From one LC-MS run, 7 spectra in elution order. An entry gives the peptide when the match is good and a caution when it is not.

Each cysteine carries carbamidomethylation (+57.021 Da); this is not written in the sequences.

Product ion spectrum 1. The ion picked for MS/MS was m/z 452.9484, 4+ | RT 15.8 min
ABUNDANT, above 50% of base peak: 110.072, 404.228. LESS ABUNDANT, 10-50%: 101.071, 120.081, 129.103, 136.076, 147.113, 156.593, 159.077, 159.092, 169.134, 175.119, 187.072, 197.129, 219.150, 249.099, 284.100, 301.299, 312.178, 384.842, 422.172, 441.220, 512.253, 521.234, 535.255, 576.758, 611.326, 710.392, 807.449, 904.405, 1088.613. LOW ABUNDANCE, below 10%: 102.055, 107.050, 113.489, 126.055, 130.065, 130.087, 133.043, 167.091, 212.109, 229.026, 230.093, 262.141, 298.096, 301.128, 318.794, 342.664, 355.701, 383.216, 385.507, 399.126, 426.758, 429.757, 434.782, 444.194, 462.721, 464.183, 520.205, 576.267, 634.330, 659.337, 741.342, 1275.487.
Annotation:
* 147.113 = y1
* 262.141 = y2
* 422.172 = y3
* 535.255 = y4
* 634.330 = y5
* 298.096 = b2
* 399.126 = b6²⁺
* 129.103 = y1-H2O
* 130.087 = y1-NH3
* 441.220 = y7-H2O²⁺
* 133.043 = a1
* 101.071 = immonium Q
* 110.072 = immonium H
Rank 1: CHCHSDLQHVICDK
Confidence: near certain
Alternative assignments: none found
Mass error: +5.1 ppm; Bond coverage: 7 of 13; Protein match: Chondroadherin (CHAD, O15335); Position in protein: 27-40; Order not fixed by the main ion series: C1-H2, C3-D6, L7-H9

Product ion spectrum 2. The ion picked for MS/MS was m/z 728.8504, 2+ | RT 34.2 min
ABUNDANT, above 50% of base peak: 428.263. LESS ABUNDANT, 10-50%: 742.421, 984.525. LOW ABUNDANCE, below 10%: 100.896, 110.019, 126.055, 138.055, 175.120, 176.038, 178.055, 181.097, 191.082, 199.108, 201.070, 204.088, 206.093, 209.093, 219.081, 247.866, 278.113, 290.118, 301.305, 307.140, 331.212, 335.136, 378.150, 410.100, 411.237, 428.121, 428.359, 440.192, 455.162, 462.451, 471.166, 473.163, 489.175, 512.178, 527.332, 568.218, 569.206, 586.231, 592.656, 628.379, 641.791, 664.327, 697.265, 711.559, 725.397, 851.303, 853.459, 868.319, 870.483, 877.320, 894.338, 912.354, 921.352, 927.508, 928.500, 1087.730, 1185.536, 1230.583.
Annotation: -
Rank 1: unassigned

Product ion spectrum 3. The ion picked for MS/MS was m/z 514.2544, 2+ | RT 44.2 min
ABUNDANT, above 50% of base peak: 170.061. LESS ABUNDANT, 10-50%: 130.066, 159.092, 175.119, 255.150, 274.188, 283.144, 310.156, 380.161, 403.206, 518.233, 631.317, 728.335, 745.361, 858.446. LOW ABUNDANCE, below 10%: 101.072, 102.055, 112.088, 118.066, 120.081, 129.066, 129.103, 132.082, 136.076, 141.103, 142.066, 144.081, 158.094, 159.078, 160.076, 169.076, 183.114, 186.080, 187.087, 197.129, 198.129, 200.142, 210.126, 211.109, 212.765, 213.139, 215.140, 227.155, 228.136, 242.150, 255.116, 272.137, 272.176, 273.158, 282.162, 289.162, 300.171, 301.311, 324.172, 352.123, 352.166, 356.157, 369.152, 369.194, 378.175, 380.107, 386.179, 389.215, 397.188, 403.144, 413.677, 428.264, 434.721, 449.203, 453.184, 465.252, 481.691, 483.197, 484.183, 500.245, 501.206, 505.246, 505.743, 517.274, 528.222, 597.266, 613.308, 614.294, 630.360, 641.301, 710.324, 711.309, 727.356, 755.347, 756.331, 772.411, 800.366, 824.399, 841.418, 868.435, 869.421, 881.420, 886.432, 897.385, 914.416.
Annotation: -
Rank 1: no reliable match

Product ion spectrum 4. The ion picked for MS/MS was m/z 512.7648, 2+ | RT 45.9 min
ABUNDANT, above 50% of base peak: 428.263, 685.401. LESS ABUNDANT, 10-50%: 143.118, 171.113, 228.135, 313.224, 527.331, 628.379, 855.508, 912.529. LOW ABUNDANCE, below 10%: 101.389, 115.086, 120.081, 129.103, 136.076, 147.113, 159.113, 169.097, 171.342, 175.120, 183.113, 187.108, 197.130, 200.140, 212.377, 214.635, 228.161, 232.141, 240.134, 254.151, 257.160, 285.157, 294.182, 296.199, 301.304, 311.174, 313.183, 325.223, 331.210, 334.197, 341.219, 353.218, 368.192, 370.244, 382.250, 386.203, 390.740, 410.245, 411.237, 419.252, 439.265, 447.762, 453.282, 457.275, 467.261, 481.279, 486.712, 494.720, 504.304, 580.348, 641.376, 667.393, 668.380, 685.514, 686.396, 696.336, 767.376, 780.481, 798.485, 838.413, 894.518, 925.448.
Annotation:
* 147.113 = y1
* 294.182 = y2
* 696.336 = y5
* 767.376 = y6
* 838.413 = y7
* 925.448 = y8
* 187.108 = b2
* 129.103 = y1-H2O
* 169.097 = b2-H2O
* 240.134 = b3-H2O
* 311.174 = b4-H2O
* 159.113 = a2
* 120.081 = immonium F
Rank 1: VSAACLEFK
Confidence: very likely
Alternative assignments: none found
Mass error: +8.9 ppm; Bond coverage: 6 of 8; Protein match: Cartilage intermediate layer protein 1 (CILP, O75339); Position in protein: 1001-1009; Order not fixed by the main ion series: C5-E7

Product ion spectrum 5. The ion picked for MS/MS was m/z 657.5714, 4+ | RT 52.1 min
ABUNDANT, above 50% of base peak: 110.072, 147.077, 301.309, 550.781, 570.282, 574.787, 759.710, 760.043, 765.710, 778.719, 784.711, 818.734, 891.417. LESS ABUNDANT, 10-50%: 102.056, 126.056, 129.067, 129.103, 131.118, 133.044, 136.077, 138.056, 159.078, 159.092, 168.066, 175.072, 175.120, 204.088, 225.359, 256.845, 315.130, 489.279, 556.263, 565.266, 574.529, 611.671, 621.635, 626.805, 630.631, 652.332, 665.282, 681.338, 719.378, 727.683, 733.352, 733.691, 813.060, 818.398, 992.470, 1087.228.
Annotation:
* 175.120 = y1
* 489.279 = y4
* 719.378 = y6
* 891.417 = y8
* 992.470 = y9
* 565.266 = y10²⁺
* 733.352 = y19³⁺
* 765.710 = y20³⁺
* 784.711 = y21³⁺
* 175.072 = b2
* 818.398 = b15²⁺
* 315.130 = b4-H2O
* 556.263 = b11-NH3²⁺
* 147.077 = a2
* 102.056 = immonium E
* 110.072 = immonium H
* 159.092 = immonium W
* 733.691 = y19³⁺ iso1
Rank 1: SSTGPGEQLRN[Deamidated]ALWHTGDTESQVR
Confidence: toss-up
Alternative assignments: SSTGPGEQ[Deamidated]LRNALWHTGDTESQVR - long shot

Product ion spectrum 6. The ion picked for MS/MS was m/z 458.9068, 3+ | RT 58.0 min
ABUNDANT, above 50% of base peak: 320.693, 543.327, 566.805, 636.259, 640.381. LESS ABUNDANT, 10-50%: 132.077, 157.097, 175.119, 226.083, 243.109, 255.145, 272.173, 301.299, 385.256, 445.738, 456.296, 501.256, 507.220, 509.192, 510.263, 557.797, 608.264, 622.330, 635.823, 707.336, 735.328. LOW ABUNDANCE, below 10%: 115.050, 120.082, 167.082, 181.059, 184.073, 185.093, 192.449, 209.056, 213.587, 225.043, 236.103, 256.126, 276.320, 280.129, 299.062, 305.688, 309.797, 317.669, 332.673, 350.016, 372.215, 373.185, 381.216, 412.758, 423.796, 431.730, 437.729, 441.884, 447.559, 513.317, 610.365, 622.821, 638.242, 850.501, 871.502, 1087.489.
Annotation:
* 175.119 = y1
* 272.173 = y2
* 385.256 = y3
* 456.296 = y4
* 543.327 = y5
* 640.381 = y6
* 320.693 = y6²⁺
* 445.738 = y8²⁺
* 510.263 = y9²⁺
* 566.805 = y10²⁺
* 243.109 = b2
* 636.259 = b5
* 735.328 = b6
* 255.145 = y2-NH3
* 501.256 = y9-H2O²⁺
* 557.797 = y10-H2O²⁺
* 622.330 = y11-NH3²⁺
* 226.083 = b2-NH3
* 608.264 = a5
* 707.336 = a6
* 157.097 = int. PS-CO
* 167.082 = int. PS-H2O
* 185.093 = int. PS
Rank 1: NQLEEVPSALPR plus a sodium ion in place of a proton (+21.982 Da), site not determined
Confidence: very likely
Alternative assignments: none found
Protein match: Prolargin (PRELP, P51888); Position in protein: 160-171

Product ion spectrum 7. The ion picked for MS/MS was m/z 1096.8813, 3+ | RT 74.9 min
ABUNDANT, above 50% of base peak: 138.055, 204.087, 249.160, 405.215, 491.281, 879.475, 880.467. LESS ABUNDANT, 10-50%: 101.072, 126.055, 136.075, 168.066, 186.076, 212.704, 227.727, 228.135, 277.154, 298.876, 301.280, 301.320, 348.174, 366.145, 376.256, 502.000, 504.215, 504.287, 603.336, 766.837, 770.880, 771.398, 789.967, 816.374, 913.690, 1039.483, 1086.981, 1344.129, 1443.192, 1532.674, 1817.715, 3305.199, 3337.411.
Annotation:
* 376.256 = y3
* 491.281 = y4
* 879.475 = y8
* 1039.483 = y9
* 1532.674 = y14
* 766.837 = y14²⁺
* 816.374 = y15²⁺
* 277.154 = b2
* 405.215 = b3
* 504.287 = b4
* 771.398 = b13-NH3²⁺
* 249.160 = a2
* 228.135 = int. QV
* 101.072 = immonium Q
* 136.075 = immonium Y
Rank 1: YIQVVYLHNNNISVVGSSDFCPPGHN[Deamidated]TKK
Confidence: very likely
Alternative assignments: none found
Mass error: +5.7 ppm; Bond coverage: 9 of 28; Protein match: Decorin (DCN, P07585); Position in protein: 293-321; Order not fixed by the main ion series: Y1-I2, V5-V14, G16-F20, P22-H25, T27-K29

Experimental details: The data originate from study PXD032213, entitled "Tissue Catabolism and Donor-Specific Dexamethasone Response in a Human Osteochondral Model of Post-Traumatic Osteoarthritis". The sample was taken from Homo sapiens. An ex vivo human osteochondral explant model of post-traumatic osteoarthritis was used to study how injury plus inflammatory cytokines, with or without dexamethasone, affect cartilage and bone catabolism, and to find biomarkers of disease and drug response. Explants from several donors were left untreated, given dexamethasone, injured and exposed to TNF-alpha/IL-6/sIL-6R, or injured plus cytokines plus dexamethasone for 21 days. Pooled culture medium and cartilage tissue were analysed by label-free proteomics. Sample conditions: material: articular cartilage; clinical group: normal (Collins grade 0-1); treatment: no treatment; time: 21 days culture; medium: low-glucose phenol red-free DMEM. Proteins were digested with trypsin. The mass spectrometer used was Q Exactive HF-X, with HCD as the fragmentation method.